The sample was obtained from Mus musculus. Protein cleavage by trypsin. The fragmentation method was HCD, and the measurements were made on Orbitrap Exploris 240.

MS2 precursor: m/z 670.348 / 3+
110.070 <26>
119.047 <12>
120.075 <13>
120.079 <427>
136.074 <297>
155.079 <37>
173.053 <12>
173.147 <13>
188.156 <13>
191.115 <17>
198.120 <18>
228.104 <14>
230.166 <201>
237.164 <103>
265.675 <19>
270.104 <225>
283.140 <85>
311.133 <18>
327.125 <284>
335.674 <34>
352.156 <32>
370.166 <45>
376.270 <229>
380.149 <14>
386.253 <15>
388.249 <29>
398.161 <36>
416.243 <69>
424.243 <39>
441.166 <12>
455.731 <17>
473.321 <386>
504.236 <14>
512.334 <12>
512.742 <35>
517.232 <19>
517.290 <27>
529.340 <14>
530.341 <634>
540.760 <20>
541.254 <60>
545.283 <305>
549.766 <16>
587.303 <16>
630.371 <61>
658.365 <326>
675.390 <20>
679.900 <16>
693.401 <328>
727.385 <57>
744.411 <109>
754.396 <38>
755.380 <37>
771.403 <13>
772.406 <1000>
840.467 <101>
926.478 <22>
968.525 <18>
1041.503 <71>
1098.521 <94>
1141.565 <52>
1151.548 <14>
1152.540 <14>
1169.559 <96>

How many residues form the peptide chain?
A total of 14 residues.

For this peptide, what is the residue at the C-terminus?
Lysine, K.

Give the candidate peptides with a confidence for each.
[TMT6plex]-WELNPGDGAFYGPK[TMT6plex]
P(correct): 99%

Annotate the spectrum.
120.08 [imm(F)], 136.07 [imm(Y)], 155.08 [internal-PG], 173.05 [internal-GD], 230.17 [intact tag], 237.16 [y2^2], 265.68 [y3^2], 270.10 [internal-PGD], 283.14 [internal-FY-CO], 311.13 [internal-FY], 327.13 [internal-PGDG], 376.27 [y1], 388.25 [a1], 398.16 [internal-PGDGA], 416.24 [b1], 473.32 [y2], 512.33 [y3-H2O], 517.29 [a2], 530.34 [y3], 545.28 [b2], 630.37 [a3], 658.37 [b3], 675.39 [y4-H2O], 693.40 [y4], 744.41 [a4], 754.40 [b4-H2O], 755.38 [b4-NH3], 772.41 [b4], 840.47 [y5], 926.48 [b6], 968.53 [y7], 1041.50 [b7], 1098.52 [b8], 1141.57 [a9], 1151.55 [b9-H2O], 1152.54 [b9-NH3], 1169.56 [b9]

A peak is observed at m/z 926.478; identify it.
That's b6 at m/z 926.478, in other words the first 6 residues (WELNPG), charge 1+.

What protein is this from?
Threonine--tRNA ligase 1, cytoplasmic (Tars1, Q9D0R2), residues 529 to 542.

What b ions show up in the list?
b1, b2, b3, b4, b6, b7, b8 and b9.